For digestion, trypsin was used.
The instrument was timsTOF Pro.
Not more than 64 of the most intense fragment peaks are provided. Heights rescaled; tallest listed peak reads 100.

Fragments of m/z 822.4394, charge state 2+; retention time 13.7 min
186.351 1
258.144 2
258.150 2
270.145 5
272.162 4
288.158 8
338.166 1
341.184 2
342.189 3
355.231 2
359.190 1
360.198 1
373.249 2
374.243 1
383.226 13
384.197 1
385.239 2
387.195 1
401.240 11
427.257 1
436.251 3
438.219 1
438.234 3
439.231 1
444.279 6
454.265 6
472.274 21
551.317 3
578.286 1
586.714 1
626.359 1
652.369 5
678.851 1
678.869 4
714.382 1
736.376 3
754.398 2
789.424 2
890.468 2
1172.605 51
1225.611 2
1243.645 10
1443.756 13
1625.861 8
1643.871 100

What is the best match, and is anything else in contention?
SISLAPGQTHTLYQK, almost certain, 99%

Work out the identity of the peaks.
1643.871 precursor+; 1172.605 y10+; 472.274 b5+; 383.226 b4-H2O+; 1443.756 y13+; 401.240 b4+; 1243.645 y11+; 288.158 b3+; 444.279 a5+; 454.265 b5-H2O+; 270.145 b3-H2O+; 652.369 y5+; 272.162 int(SLA); 678.869 y12++; 438.234 y3+; 551.317 y4+; 1225.611 y11-H2O+; 789.424 y6+; 258.144 y2-NH3+; 754.398 b8+; 890.468 y7+; 626.359 b7+; 578.286 y10-NH3++